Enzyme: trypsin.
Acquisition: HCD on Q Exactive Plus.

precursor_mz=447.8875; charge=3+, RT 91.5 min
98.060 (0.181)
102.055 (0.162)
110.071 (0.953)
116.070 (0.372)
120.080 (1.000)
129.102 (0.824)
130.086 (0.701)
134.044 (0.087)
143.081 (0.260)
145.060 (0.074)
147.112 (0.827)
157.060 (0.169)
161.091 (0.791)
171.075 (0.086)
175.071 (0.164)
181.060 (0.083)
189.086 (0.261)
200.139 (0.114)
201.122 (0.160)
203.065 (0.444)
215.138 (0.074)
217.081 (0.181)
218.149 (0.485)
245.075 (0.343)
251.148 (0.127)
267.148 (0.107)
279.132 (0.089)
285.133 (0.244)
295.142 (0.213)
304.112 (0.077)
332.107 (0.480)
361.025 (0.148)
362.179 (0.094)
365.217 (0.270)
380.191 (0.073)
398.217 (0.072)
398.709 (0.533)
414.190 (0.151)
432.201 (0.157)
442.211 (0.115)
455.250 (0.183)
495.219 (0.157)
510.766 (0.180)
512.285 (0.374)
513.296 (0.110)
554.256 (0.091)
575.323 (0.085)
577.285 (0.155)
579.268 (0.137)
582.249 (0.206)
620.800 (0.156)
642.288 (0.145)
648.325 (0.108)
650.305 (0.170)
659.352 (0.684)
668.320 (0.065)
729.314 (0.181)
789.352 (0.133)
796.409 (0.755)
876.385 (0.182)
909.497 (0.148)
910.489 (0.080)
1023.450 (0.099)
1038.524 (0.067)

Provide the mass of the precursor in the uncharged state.
1340.641 Da, calculated as (m/z − 1.00728) × 3.

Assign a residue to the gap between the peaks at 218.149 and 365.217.
Here the gap is 147.068, a match for phenylalanine (F) with its residue mass of 147.068.

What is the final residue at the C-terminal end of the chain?
Lysine [K].

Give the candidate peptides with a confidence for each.
TSDQ(+0.98)IHFFFAK
Reliability: almost certain, 98%

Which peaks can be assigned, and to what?
110.071 immonium H, 120.080 immonium F, 129.102 y1-H2O, 130.086 y1-NH3, 147.112 y1, 161.091 a2, 171.075 b2-H2O, 175.071 SD-CO internal, 189.086 b2, 200.139 y2-H2O, 201.122 y2-NH3, 203.065 SD internal, 217.081 DQ(+0.98)-CO internal, 218.149 y2, 245.075 DQ(+0.98) internal, 251.148 IH internal, 267.148 FF-CO internal, 285.133 HF internal, 295.142 FF internal, 304.112 b3, 332.107 SDQ(+0.98) internal, 365.217 y3, 380.191 Q(+0.98)IH internal, 398.217 IHF internal, 398.709 y6 2+, 432.201 HFF internal, 442.211 p-NH3 3+, 455.250 y7 2+, 495.219 DQ(+0.98)IH internal, 512.285 y4, 577.285 y9 2+, 579.268 HFFF internal, 620.800 y10 2+, 659.352 y5, 796.409 y6, 909.497 y7

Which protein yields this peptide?
Antithrombin-III (SERPINC1, P01008), residues 147 to 157; the same sequence is also encoded elsewhere (other genes: 1).

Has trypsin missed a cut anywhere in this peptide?
Missed cleavages: none.